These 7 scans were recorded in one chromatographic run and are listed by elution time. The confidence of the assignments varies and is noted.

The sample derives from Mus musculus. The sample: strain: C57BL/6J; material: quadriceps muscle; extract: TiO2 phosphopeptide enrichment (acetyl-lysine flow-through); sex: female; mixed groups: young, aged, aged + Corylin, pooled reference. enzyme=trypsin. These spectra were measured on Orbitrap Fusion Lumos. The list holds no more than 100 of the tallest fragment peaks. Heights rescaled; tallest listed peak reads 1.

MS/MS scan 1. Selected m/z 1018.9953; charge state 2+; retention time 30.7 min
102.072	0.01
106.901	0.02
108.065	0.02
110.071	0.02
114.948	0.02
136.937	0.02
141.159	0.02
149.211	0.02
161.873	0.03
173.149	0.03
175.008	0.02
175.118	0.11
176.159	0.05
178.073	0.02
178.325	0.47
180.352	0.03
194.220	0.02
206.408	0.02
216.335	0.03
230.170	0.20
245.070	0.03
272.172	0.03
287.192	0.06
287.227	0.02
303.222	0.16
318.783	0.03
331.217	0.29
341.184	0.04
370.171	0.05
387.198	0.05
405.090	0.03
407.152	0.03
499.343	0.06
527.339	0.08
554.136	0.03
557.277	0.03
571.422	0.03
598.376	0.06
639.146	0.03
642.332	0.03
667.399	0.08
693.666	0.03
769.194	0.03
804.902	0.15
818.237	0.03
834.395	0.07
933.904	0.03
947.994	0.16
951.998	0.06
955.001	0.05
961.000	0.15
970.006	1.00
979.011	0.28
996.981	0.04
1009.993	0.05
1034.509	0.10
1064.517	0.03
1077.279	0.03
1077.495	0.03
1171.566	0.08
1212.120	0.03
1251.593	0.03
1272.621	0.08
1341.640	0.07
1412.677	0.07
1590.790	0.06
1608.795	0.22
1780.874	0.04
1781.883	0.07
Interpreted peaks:
- immonium H, 110.071
- y1, 175.118
- intact tag, 230.170
- a1, 303.222
- b1, 331.217
- y3-NH3, 370.171
- y3, 387.198
- a3, 499.343
- b3, 527.339
- b4, 598.376
- b5-H3PO4, 667.399
- y16-H3PO4²⁺, 804.902
- y8, 834.395
- precursor-H3PO4²⁺, 970.006
- precursor-H2O²⁺, 1009.993
- y10, 1034.509
- y11, 1171.566
- y12, 1272.621
- y13-H3PO4, 1341.640
- y14-H3PO4, 1412.677
- y16-H3PO4, 1608.795
Top hit: [TMT6plex]-TPVAS[Phospho]THSISSATTPDR (0.98)

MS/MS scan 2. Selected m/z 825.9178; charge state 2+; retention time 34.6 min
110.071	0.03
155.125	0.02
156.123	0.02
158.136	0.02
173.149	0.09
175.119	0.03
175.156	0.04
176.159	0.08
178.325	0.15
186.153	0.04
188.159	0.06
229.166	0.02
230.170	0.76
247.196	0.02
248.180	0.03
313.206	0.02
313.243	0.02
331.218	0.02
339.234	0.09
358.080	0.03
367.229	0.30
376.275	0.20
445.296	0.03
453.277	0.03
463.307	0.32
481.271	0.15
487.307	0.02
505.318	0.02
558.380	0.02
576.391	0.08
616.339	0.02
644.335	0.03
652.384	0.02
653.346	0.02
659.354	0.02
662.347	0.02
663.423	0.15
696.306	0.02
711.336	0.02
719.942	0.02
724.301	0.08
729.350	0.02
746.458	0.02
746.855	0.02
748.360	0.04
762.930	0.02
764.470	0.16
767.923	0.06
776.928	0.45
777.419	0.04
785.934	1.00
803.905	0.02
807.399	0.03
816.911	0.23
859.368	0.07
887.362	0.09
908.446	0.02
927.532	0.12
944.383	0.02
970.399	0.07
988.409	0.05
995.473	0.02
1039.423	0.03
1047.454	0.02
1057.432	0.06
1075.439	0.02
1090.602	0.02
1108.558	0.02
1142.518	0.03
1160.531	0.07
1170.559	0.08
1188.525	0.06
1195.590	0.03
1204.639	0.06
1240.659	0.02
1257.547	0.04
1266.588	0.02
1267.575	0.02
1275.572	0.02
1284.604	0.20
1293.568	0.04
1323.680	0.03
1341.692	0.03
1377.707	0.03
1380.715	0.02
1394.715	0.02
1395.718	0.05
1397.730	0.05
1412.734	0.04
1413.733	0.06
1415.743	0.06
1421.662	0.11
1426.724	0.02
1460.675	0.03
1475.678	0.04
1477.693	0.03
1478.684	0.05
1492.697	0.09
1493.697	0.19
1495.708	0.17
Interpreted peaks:
- immonium H, 110.071
- intact tag, 230.170
- a1, 339.234
- internal NY[Phospho], 358.080
- b1, 367.229
- y1, 376.275
- y2-H2O, 445.296
- a2, 453.277
- y2, 463.307
- b2, 481.271
- y3-H2O, 558.380
- y3, 576.391
- y4, 663.423
- a3, 696.306
- b3, 724.301
- y5-H2O, 746.458
- y5, 764.470
- precursor-H3PO4²⁺, 776.928
- precursor-H2O²⁺, 816.911
- a4, 859.368
- b4, 887.362
- y6, 927.532
- b5-H2O, 970.399
- b5, 988.409
- a6, 1047.454
- b6-H2O, 1057.432
- b6, 1075.439
- a7, 1160.531
- y7, 1170.559
- b7, 1188.525
- b8-H2O, 1257.547
- y8-H2O, 1266.588
- y8-NH3, 1267.575
- y8, 1284.604
Top hit: [TMT6plex]-HNY[Phospho]YTSISK[TMT6plex] (0.98)

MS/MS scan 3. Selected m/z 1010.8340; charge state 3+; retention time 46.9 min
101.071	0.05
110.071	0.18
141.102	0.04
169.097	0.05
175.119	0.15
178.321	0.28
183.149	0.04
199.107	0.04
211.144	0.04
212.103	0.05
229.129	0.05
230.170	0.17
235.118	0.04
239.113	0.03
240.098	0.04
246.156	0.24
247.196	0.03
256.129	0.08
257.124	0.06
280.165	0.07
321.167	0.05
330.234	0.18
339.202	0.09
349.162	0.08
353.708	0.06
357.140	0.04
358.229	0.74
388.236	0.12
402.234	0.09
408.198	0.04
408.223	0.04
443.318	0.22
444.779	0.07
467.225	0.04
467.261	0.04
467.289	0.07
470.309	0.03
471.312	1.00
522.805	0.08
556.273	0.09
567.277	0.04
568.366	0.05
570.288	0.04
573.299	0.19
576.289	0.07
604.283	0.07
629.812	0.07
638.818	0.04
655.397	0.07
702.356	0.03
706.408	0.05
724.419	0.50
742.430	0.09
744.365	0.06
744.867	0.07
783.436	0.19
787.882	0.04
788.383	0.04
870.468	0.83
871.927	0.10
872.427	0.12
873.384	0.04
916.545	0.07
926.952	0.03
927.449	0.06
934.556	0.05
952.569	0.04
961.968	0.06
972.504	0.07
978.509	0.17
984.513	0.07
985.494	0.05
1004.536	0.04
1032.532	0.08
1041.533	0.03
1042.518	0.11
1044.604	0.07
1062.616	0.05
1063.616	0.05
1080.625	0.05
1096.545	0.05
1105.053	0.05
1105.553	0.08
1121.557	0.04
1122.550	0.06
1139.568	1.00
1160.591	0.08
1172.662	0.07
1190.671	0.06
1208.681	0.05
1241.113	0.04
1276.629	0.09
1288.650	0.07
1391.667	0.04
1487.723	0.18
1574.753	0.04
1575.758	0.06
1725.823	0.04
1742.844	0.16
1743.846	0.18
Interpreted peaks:
- immonium Q, 101.071
- immonium H, 110.071
- internal PA-CO, 141.102
- internal PA, 169.097
- y1, 175.119
- internal IP-CO, 183.149
- internal PT, 199.107
- internal IP, 211.144
- internal PN, 212.103
- y2-NH3, 229.129
- intact tag, 230.170
- internal HP, 235.118
- y2, 246.156
- internal PAS, 256.129
- internal QQ, 257.124
- a1, 330.234
- internal PLQ, 339.202
- internal PNH, 349.162
- internal PGDS, 357.140
- b1, 358.229
- a2, 443.318
- internal PASPN, 467.225
- internal PLQQ, 467.261
- b2, 471.312
- y5-NH3, 556.273
- internal PGDSPL, 567.277
- b3, 568.366
- y11²⁺, 570.288
- y5, 573.299
- internal PASPNH, 604.283
- y12-H2O²⁺, 629.812
- y12²⁺, 638.818
- b4, 655.397
- b5-H3PO4, 724.419
- y14²⁺, 744.365
- y14²⁺ isotope, 744.867
- y7, 783.436
- y15²⁺, 787.882
- y15²⁺ isotope, 788.383
- y8, 870.468
- y17²⁺, 871.927
- y17²⁺ isotope, 872.427
- y18-H2O²⁺, 926.952
- y18-NH3²⁺, 927.449
- b7-H3PO4, 934.556
- y9, 985.494
- a7, 1004.536
- b7, 1032.532
- y10, 1042.518
- b8-H3PO4, 1062.616
- b8-H3PO4 isotope, 1063.616
- y21-NH3²⁺, 1096.545
- y21²⁺, 1105.053
- y21²⁺ isotope, 1105.553
- y11-H2O, 1121.557
- y11-NH3, 1122.550
- y11, 1139.568
- b8, 1160.591
- b9-H3PO4, 1190.671
- y12, 1276.629
- b9, 1288.650
- y14, 1487.723
- y15, 1574.753
- y15 isotope, 1575.758
- y17-NH3, 1725.823
- y17, 1742.844
- y17 isotope, 1743.846
Top hit: [TMT6plex]-QIPSS[Phospho]PLQQPASPNHPGDSPLPTEAR (0.99)

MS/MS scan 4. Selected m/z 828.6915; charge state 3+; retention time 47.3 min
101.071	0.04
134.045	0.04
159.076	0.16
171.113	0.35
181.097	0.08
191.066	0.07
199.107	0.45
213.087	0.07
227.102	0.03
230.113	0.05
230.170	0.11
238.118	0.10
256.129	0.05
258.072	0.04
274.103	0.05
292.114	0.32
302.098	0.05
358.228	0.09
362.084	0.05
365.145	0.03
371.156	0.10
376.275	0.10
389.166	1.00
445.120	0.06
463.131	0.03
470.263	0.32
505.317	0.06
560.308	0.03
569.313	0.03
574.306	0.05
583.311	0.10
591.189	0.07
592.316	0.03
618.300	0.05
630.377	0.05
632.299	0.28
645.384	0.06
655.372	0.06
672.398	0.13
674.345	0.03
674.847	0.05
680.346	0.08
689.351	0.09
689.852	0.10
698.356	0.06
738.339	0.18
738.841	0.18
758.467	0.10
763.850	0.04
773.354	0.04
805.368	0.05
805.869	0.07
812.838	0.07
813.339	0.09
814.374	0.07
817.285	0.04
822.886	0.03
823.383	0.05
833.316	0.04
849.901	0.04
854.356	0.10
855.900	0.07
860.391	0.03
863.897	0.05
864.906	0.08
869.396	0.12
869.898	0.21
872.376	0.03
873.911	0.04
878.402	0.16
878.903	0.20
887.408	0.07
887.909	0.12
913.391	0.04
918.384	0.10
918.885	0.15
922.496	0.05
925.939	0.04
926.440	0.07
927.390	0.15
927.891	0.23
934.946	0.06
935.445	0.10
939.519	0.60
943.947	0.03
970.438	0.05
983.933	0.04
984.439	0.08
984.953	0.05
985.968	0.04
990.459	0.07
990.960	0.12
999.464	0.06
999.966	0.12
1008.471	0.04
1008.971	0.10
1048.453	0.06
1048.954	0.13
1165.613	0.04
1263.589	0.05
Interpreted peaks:
- immonium Q, 101.071
- y1, 134.045
- internal SA, 159.076
- internal PT-CO, 171.113
- internal PT-H2O, 181.097
- y2, 191.066
- internal PT, 199.107
- internal PD, 213.087
- internal PE, 227.102
- internal TQ, 230.113
- intact tag, 230.170
- internal PTG-H2O, 238.118
- internal PTG, 256.129
- y3-H2O, 274.103
- y3, 292.114
- b1, 358.228
- internal PDC[Methylthio], 362.084
- y4-H2O, 371.156
- y4, 389.166
- internal PDC[Methylthio]T, 463.131
- b7-H3PO4²⁺, 470.263
- b9-H3PO4²⁺, 583.311
- internal PDC[Methylthio]TQ, 591.189
- b9²⁺, 632.299
- b4-NH3, 655.372
- b4, 672.398
- b11-H3PO4²⁺, 689.351
- b11-H3PO4²⁺ isotope, 689.852
- b11²⁺, 738.339
- b11²⁺ isotope, 738.841
- b12-H3PO4²⁺, 763.850
- b12²⁺, 812.838
- b12²⁺ isotope, 813.339
- b13-H3PO4²⁺, 814.374
- b13-H2O²⁺, 854.356
- y8, 860.391
- b14-H3PO4²⁺, 878.402
- b14-H3PO4²⁺ isotope, 878.903
- b14-H2O²⁺, 918.384
- b14-NH3²⁺, 918.885
- b14²⁺, 927.390
- b14²⁺ isotope, 927.891
- b15-H3PO4²⁺, 934.946
- b15-H3PO4²⁺ isotope, 935.445
- b7-H3PO4, 939.519
- b15²⁺, 983.933
- b15²⁺ isotope, 984.439
- b16-H3PO4²⁺, 999.464
- b16-H3PO4²⁺ isotope, 999.966
- b16²⁺, 1048.453
- b16²⁺ isotope, 1048.954
- b9-H3PO4, 1165.613
- b9, 1263.589
Top hit: [TMT6plex]-QSARPST[Phospho]PEPDC[Methylthio]TQLEPTGD (0.65); [TMT6plex]-QSARPS[Phospho]TPEPDC[Methylthio]TQLEPTGD (0.30)
The site of the modification is ambiguous.

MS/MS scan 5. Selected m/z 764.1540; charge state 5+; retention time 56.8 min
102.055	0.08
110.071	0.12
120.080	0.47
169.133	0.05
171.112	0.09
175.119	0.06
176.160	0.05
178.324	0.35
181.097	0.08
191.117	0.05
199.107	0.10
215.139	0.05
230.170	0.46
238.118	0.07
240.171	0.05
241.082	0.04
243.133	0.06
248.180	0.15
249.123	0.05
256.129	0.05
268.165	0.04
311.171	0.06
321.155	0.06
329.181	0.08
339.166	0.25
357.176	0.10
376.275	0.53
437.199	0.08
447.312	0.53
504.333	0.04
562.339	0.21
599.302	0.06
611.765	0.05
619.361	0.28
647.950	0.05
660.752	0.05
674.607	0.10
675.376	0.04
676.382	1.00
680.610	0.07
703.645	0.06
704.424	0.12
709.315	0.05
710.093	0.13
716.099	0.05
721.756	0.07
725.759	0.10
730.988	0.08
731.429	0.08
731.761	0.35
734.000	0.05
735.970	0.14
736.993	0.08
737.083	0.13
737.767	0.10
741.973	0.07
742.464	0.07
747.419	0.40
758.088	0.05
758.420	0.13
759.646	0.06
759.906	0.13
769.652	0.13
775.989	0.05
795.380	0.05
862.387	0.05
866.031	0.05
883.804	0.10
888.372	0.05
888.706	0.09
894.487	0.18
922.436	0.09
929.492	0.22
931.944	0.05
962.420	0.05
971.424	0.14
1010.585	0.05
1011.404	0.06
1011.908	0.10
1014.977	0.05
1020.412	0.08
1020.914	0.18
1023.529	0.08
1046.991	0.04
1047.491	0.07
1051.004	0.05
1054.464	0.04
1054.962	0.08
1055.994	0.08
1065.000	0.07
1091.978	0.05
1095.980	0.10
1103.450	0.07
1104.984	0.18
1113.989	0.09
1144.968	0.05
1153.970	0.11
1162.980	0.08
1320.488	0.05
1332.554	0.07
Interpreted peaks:
- immonium E, 102.055
- immonium H, 110.071
- immonium F, 120.080
- internal TP-CO, 171.112
- internal TP-H2O, 181.097
- internal TP, 199.107
- internal TL, 215.139
- intact tag, 230.170
- internal SAP-H2O, 238.118
- internal LE, 243.133
- internal SAP, 256.129
- internal APST, 357.176
- y1, 376.275
- b5-H3PO4²⁺, 437.199
- y2, 447.312
- y3, 562.339
- internal PTGTLE, 599.302
- b8-H3PO4²⁺, 611.765
- y4, 619.361
- b8²⁺, 660.752
- y5, 676.382
- b14³⁺, 680.610
- b16³⁺, 741.973
- y6, 747.419
- y7, 894.487
- b14-H3PO4²⁺, 971.424
- b14-H2O²⁺, 1011.404
- b14-NH3²⁺, 1011.908
- b14²⁺, 1020.412
- b14²⁺ isotope, 1020.914
- y8, 1023.529
- b16-H2O²⁺, 1103.450
- b17-H3PO4²⁺, 1113.989
- b17-H2O²⁺, 1153.970
- b17²⁺, 1162.980
- b8, 1320.488
- b21-NH3²⁺, 1332.554
Top hit: [TMT6plex]-HRS[Phospho]NS[Phospho]FSDEREFSAPSTPTGTLEFAGGDAK[TMT6plex] (0.80); [TMT6plex]-HRSNS[Phospho]FS[Phospho]DEREFSAPSTPTGTLEFAGGDAK[TMT6plex] (0.05)
The site of the modification is ambiguous.

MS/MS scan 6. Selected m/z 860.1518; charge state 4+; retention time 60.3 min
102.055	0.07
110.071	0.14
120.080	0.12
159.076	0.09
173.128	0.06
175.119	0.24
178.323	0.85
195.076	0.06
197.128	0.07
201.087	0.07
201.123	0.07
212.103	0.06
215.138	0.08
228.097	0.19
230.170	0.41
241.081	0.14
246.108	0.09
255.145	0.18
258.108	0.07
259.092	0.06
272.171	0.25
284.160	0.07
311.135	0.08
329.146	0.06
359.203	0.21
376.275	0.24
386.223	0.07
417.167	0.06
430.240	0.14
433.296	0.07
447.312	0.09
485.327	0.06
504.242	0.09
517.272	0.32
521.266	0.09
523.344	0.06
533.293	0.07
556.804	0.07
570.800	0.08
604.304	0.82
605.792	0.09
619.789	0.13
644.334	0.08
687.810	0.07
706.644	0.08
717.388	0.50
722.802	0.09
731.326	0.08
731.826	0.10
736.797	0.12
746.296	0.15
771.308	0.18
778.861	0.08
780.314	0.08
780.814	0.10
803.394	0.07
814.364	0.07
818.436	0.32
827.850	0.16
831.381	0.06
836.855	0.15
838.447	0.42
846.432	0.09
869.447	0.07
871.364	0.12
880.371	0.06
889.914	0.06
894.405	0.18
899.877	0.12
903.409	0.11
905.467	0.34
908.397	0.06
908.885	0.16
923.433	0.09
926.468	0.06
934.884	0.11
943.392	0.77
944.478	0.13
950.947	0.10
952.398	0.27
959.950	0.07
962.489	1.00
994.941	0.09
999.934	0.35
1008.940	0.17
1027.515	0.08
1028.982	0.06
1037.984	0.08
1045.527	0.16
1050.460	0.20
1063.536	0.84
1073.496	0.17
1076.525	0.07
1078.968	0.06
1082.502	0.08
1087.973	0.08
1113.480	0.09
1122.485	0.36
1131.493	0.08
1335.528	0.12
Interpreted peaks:
- immonium E, 102.055
- immonium H, 110.071
- immonium F, 120.080
- internal TG, 159.076
- internal SL-CO, 173.128
- y1, 175.119
- internal LT-H2O, 197.128
- internal AE, 201.087
- internal SL, 201.123
- internal LT, 215.138
- internal TGS-H2O, 228.097
- intact tag, 230.170
- internal TGS, 246.108
- y2-NH3, 255.145
- y2, 272.171
- y3, 359.203
- b2-H3PO4, 386.223
- y4, 430.240
- y5, 517.272
- b3-H3PO4, 533.293
- y6, 604.304
- b11-H3PO4²⁺, 687.810
- y7, 717.388
- b12-H3PO4²⁺, 731.326
- b12-H3PO4²⁺ isotope, 731.826
- b11²⁺, 736.797
- b4, 746.296
- b12-H2O²⁺, 771.308
- b12²⁺, 780.314
- b12²⁺ isotope, 780.814
- y8, 818.436
- b13-H2O²⁺, 827.850
- b14-H3PO4²⁺, 831.381
- b13²⁺, 836.855
- b14-H2O²⁺, 871.364
- b14²⁺, 880.371
- b15-H2O²⁺, 899.877
- b16-H3PO4²⁺, 903.409
- y9, 905.467
- b15²⁺, 908.885
- b7-H3PO4, 923.433
- b16-H2O²⁺, 943.392
- y10-H2O, 944.478
- b16²⁺, 952.398
- b17-H3PO4²⁺, 959.950
- y10, 962.489
- b17-H2O²⁺, 999.934
- b17²⁺, 1008.940
- y11-H2O, 1045.527
- b18-H2O²⁺, 1050.460
- y11, 1063.536
- b19-H2O²⁺, 1078.968
- b20-H3PO4²⁺, 1082.502
- b19²⁺, 1087.973
- b20-H2O²⁺, 1122.485
- b20²⁺, 1131.493
- b10, 1335.528
Top hit: [TMT6plex]-SS[Phospho]FDSSTAENHSLSGSLTGSLTGSTLSSASPR (0.70); [TMT6plex]-S[Phospho]SFDSSTAENHSLSGSLTGSLTGSTLSSASPR (0.30)
The site of the modification is ambiguous.

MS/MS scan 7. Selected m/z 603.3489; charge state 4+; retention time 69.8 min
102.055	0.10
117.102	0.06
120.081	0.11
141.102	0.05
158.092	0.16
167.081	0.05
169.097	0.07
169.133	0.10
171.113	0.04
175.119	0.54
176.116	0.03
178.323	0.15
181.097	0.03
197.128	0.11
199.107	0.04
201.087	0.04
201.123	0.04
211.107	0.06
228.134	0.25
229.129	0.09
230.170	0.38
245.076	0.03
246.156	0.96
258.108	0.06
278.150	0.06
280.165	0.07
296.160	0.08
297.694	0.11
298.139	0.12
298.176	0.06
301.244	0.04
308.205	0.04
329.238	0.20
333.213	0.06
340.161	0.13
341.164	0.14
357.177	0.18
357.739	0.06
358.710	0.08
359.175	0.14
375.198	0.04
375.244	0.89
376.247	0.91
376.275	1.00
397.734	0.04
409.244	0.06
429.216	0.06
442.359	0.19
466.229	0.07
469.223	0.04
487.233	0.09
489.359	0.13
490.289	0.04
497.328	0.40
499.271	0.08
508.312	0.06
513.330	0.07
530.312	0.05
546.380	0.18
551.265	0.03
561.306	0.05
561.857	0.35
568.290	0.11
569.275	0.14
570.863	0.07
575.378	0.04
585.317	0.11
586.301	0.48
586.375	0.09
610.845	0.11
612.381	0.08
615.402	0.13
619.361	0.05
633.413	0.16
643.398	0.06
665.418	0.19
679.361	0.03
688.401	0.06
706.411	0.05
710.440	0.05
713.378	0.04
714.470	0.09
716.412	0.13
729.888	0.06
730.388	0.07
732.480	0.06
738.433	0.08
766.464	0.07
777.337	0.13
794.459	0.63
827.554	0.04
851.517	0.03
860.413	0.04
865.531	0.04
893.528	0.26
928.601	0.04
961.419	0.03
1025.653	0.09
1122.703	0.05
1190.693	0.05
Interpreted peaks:
- immonium E, 102.055
- intact tag, 230.170
- internal TPP-H2O, 278.150
- internal PVT-H2O, 280.165
- internal TPP, 296.160
- internal PAE, 298.139
- internal PVT, 298.176
- a1, 301.244
- y4-H3PO4²⁺, 308.205
- b1, 329.238
- y5-H3PO4²⁺, 357.739
- y1, 376.275
- internal PPTL, 409.244
- internal PAPAE, 466.229
- y2, 489.359
- b3, 497.328
- internal PPTLV, 508.312
- y8-H3PO4²⁺, 513.330
- y3, 546.380
- y9-H3PO4²⁺, 561.857
- y9²⁺, 610.845
- y10-H3PO4²⁺, 612.381
- y4-H3PO4, 615.402
- b5, 665.418
- y12-H3PO4²⁺, 710.440
- y4, 713.378
- y5-H3PO4, 714.470
- a6, 766.464
- b6, 794.459
- y6-H3PO4, 827.554
- a7, 865.531
- b7, 893.528
- y7-H3PO4, 928.601
- y8-H3PO4, 1025.653
- y9-H3PO4, 1122.703
- b10, 1190.693
Top hit: [TMT6plex]-VPAPAEVPVTPPTLVS[Phospho]GLK[TMT6plex] (0.95)